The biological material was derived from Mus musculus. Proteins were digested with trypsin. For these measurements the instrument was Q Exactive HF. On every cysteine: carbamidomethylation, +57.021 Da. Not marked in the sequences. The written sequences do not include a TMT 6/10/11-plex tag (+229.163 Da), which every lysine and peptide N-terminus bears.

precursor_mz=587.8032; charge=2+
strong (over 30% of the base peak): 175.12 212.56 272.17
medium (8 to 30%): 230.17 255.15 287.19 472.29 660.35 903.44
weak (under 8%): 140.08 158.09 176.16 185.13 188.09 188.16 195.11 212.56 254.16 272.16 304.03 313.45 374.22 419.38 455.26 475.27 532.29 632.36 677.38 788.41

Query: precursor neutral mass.
Computed: 1173.592 Da. Method: (m/z − 1.00728) × 2.

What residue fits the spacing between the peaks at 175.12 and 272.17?
Between the peaks lies a gap of 97.05, matching proline (P), for which the residue mass is 97.05.

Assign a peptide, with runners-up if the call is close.
GSTGQQDPR, 0.99

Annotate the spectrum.
y1-NH3 158.09, y1 175.12, tag ion 230.17, y2-H2O 254.16, y2-NH3 255.15, y2 272.17, b1 287.19, b2 374.22, b3 475.27, b4 532.29, a5 632.36, b5 660.35, b6 788.41, b7 903.44

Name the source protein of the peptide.
E3 ubiquitin-protein ligase RNF185 (Rnf185, Q91YT2), residues 95 to 103.